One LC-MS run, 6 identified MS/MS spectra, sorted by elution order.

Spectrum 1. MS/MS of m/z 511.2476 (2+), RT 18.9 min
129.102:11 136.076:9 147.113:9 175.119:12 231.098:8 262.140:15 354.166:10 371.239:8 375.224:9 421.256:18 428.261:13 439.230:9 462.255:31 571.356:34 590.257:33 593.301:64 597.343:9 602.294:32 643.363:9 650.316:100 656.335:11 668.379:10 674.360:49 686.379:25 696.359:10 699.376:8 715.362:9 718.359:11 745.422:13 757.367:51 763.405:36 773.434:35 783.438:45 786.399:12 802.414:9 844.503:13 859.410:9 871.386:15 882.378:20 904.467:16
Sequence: EELGMSLDK
Chance of being right: 99%
Theoretical neutral mass: 1020.4798 Da; Precursor error: +0.9 ppm; Source protein: Uncharacterized protein (PPAR00522_LOCUS17685, A0A7S0VJG3); Location: 338-346; Order taken from the database: none
Interpreted peaks:
| m/z | ion |
|---|---|
| 129.102 | y1-H2O |
| 147.113 | y1 |
| 231.098 | a2 |
| 262.140 | y2 |
| 354.166 | b3-H2O |
| 375.224 | y3 |
| 462.255 | y4 |
| 593.301 | y5 |
| 650.316 | y6 |
| 763.405 | y7 |

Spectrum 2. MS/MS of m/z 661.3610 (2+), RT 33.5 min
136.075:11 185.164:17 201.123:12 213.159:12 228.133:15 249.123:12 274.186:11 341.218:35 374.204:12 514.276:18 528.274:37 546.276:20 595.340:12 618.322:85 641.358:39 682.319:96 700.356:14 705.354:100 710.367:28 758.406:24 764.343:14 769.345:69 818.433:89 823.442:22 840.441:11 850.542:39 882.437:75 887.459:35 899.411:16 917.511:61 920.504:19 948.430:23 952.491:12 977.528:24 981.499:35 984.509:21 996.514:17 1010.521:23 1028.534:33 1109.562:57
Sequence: LVQVLSPFSGM[Oxidation]K
Chance of being right: 90%
Theoretical neutral mass: 1320.7112 Da; Precursor error: -2.8 ppm; Source protein: 2-methoxy-6-polyprenyl-1,4-benzoquinol methylase, mitochondrial (COQ5, A0A7S0VRP3); Location: 59-70; Order taken from the database: L1-V2, P7-K12
Interpreted peaks:
| m/z | ion |
|---|---|
| 185.164 | a2 |
| 213.159 | b2 |
| 341.218 | b3 |
| 374.204 | y4-CH4SO |
| 546.276 | y10-H2O 2+ |
| 618.322 | y6-CH4SO |
| 682.319 | y6 |
| 705.354 | y7-CH4SO |
| 769.345 | y7 |
| 818.433 | y8-CH4SO |
| 882.437 | y8 |
| 917.511 | y9-CH4SO |
| 981.499 | y9 |
| 1109.562 | y10 |

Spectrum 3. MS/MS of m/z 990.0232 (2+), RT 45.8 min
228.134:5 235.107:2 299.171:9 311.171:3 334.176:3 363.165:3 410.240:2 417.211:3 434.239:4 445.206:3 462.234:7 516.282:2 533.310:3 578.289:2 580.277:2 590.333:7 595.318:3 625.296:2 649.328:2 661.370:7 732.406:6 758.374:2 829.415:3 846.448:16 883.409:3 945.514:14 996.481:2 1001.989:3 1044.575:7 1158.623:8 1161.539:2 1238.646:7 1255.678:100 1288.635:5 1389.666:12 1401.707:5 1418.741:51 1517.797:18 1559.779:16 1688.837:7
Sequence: VQAYVYPNVVNAAGC[Carbamidomethyl]ILK
Chance of being right: 99%
Theoretical neutral mass: 1978.0346 Da; Precursor error: -1.4 ppm; Source protein: Mitochondrial carrier protein (PPAR00522_LOCUS22736, A0A7S0VRJ7); Location: 28-45; Order taken from the database: V1-Q2, C15-K18
Interpreted peaks:
| m/z | ion |
|---|---|
| 228.134 | b2 |
| 235.107 | AY internal |
| 299.171 | b3 |
| 311.171 | PNV internal |
| 334.176 | AYV internal |
| 363.165 | QAY internal |
| 410.240 | PNVV internal |
| 434.239 | a4 |
| 445.206 | b4-NH3 |
| 462.234 | b4 |
| 516.282 | y4-NH3 |
| 533.310 | y4 |
| 590.333 | y5 |
| 595.318 | PNVVNA internal |
| 661.370 | y6 |
| 732.406 | y7 |
| 829.415 | y8-NH3 |
| 846.448 | y8 |
| 945.514 | y9 |
| 1044.575 | y10 |
| 1158.623 | y11 |
| 1238.646 | y12-NH3 |
| 1255.678 | y12 |
| 1401.707 | y13-NH3 |
| 1418.741 | y13 |
| 1517.797 | y14 |

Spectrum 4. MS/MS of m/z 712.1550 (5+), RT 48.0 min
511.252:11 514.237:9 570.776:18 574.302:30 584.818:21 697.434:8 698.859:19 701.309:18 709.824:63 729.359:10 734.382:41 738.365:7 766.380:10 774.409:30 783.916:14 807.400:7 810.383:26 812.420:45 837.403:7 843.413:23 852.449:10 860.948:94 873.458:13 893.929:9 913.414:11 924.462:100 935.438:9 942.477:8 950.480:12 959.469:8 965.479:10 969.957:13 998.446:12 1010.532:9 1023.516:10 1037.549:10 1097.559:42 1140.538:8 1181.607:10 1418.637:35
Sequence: M[Oxidation]NSQVSHLNLYDLFGTPGVAADISHVNTNAQVK
Chance of being right: 90%
Theoretical neutral mass: 3555.7416 Da; Precursor error: -0.8 ppm; Source protein: Malate dehydrogenase (PPAR00522_LOCUS17819, A0A6U0Y689); Location: 46-78; Order taken from the database: M1-S6, H7-L8, Y11-D12, L13-T16, A21-I23, H25-V26, N27-K33
Interpreted peaks:
| m/z | ion |
|---|---|
| 511.252 | PGVAAD internal |
| 514.237 | b9 2+ |
| 570.776 | b10 2+ |
| 574.302 | y17 3+ |
| 698.859 | y13 2+ |
| 701.309 | b12-NH3 2+ |
| 709.824 | b12 2+ |
| 734.382 | y14 2+ |
| 774.409 | y7 |
| 783.916 | y15 2+ |
| 812.420 | y16 2+ |
| 852.449 | y17-NH3 2+ |
| 860.948 | y17 2+ |
| 913.414 | b8 |
| 965.479 | y27 3+ |
| 1010.532 | y9 |
| 1097.559 | y10 |
| 1140.538 | b10 |
| 1418.637 | b12 |

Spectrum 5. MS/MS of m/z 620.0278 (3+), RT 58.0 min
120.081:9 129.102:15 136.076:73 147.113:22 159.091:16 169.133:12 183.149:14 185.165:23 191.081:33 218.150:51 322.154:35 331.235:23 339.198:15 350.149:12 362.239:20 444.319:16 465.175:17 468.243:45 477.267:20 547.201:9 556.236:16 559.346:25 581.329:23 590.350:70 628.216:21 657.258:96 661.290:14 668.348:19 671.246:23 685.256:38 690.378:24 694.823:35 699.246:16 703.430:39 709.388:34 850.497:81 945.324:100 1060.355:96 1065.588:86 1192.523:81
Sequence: IVPIQELSQFLLDSKK
Chance of being right: 90%
Theoretical neutral mass: 1857.0612 Da; Precursor error: +0.2 ppm; Source protein: DUF155 domain-containing protein (PPAR00522_LOCUS354, A0A7S0UN55); Location: 419-434; Order taken from the database: I1-L7, S8-Q9, S14-K15
Interpreted peaks:
| m/z | ion |
|---|---|
| 120.081 | immonium F |
| 129.102 | y1-H2O |
| 147.113 | y1 |
| 185.165 | a2 |
| 362.239 | y3 |
| 468.243 | PIQE internal |
| 477.267 | y4 |
| 581.329 | y10-NH3 2+ |
| 590.350 | y5 |
| 703.430 | y6 |
| 709.388 | y12-H2O 2+ |
| 850.497 | y7 |
| 1065.588 | y9 |

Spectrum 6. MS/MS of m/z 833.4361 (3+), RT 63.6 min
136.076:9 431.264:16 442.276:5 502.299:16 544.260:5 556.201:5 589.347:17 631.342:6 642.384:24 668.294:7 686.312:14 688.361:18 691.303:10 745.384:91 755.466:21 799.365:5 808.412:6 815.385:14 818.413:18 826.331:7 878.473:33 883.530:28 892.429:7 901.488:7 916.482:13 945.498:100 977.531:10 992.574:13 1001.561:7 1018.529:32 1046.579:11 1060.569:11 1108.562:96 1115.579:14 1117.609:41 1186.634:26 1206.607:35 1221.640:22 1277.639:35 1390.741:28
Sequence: DKLTALIQYAC[Carbamidomethyl]LYISGGEAGNIK
Chance of being right: 99%
Theoretical neutral mass: 2497.2887 Da; Precursor error: -0.9 ppm; Source protein: Peroxisomal biogenesis factor 11 (PPAR00522_LOCUS13020, A0A7S0YFR0); Location: 22-44; Order taken from the database: D1-L6, I14-S15, G20-K23
Interpreted peaks:
| m/z | ion |
|---|---|
| 136.076 | immonium Y |
| 431.264 | y4 |
| 502.299 | y5 |
| 631.342 | y6 |
| 642.384 | b6 |
| 688.361 | y7 |
| 745.384 | y8 |
| 755.466 | b7 |
| 815.385 | y9-NH3 |
| 883.530 | b8 |
| 945.498 | y10 |
| 1046.579 | b9 |
| 1108.562 | y11 |
| 1117.609 | b10 |
| 1221.640 | y12 |
| 1277.639 | b11 |
| 1390.741 | b12 |

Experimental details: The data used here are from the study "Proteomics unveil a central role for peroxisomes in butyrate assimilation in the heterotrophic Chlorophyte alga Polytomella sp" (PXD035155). The sample derives from Polytomella sp. SAG 198.80. Sample conditions: strain: SAG 198.80; material: cells; medium: HBP medium with butyrate (1 gC/L); time: exponential growth phase. Protein digestion was performed with trypsin. MS used: Q Exactive HF.